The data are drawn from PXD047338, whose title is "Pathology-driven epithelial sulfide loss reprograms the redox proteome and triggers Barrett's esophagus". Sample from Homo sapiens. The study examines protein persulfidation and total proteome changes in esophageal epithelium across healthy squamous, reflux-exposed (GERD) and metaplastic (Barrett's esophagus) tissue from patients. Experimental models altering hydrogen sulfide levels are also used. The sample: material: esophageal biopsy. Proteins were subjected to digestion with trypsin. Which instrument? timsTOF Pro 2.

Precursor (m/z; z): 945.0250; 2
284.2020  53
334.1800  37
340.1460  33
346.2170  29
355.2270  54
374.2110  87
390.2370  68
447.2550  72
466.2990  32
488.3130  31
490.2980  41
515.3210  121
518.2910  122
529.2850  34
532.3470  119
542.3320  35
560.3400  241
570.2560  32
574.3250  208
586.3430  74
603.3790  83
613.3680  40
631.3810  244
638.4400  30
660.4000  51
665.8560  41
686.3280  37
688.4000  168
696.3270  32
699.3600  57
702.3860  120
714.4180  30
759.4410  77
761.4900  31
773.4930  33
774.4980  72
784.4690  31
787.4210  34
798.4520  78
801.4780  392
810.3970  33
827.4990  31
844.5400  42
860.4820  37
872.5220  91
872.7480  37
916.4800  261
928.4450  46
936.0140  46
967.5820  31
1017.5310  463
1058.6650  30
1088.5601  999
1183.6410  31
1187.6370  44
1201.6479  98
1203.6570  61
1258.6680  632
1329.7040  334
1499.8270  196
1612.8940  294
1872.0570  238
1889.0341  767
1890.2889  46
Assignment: LYIGLAGLATDVQTVAQR, probability 99%
PTMs: none
Elemental formula: C84H141N23O26
Monoisotopic mass: 1888.0418 Da
Error: -3.4 ppm
Share of listed intensity explained: 76%
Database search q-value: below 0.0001
Protein: Proteasome subunit beta type-3 (PSMB3, P49720)
Protein positions: 49-66
Organism: Homo sapiens
Precursor neutral mass: 1888.035 Da
Residues whose order the peaks leave open: L1-Y2, D11-V12, T14-V15, A16-R18
Annotated peaks:
374.2110  y3
390.2370  b3
447.2550  b4
532.3470  a5
542.3320  b5-18
560.3400  b5
574.3250  y5
603.3790  a6
613.3680  b6-18
631.3810  b6
660.4000  a7
688.4000  b7
702.3860  y6
773.4930  a8
801.4780  b8
872.5220  b9
916.4800  y8
936.0140  p-18^2
1017.5310  y9
1088.5601  y10
1183.6410  y11-18
1201.6479  y11
1258.6680  y12
1329.7040  y13
1499.8270  y15
1612.8940  y16
1889.0341  p